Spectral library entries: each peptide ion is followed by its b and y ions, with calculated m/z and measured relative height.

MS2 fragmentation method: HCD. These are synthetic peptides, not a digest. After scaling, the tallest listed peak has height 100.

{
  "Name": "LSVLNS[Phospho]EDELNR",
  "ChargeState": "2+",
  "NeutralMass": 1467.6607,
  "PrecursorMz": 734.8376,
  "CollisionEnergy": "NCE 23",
  "mz": [1169.4834,1056.3994,942.3564,938.3867,646.3155,634.7795,585.2454,531.2885,413.2758,402.2459,300.1918,289.1619,201.1234,175.1190],
  "RelativeIntensity": [52,72,30,11,15,100,60,18,29,21,33,33,28,28],
  "ann": ["y(9)","y(8)","y(7)","b(8)","y(5)","y(10)^2+","y(9)^2+","y(4)","b(4)","y(3)","b(3)","y(2)","b(2)","y(1)"]
}

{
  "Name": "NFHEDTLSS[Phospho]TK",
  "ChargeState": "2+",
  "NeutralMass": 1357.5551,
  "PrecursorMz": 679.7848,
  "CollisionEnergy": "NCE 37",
  "mz": [857.3788,744.2947,716.3226,643.2471,528.2201,399.1775,248.1605,147.1128],
  "RelativeIntensity": [26,62,17,34,22,100,43,69],
  "ann": ["b(7)","b(6)","y(6)","b(5)","b(4)","b(3)","y(2)","y(1)"]
}

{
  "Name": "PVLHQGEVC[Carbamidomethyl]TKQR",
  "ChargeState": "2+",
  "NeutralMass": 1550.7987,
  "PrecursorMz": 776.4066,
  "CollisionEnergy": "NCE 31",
  "mz": [1355.6848,1249.6357,1242.6008,1105.5419,977.4833,920.4619,860.4625,791.4193,761.3940,727.8802,692.3508,678.3461,621.8040,575.3300,553.2746,532.3202,447.2714,431.2725,310.2125,303.1775,197.1284,175.1190],
  "RelativeIntensity": [8,3,28,70,79,8,4,13,8,11,11,70,100,21,6,3,23,4,12,4,26,10],
  "ann": ["y(11)","b(11)","y(10)","y(9)","y(8)","y(7)","b(8)","y(6)","b(7)","y(12)^2+","y(5)","y(11)^2+","y(10)^2+","b(5)","y(9)^2+","y(4)","b(4)","y(3)","b(3)","y(2)","b(2)","y(1)"]
}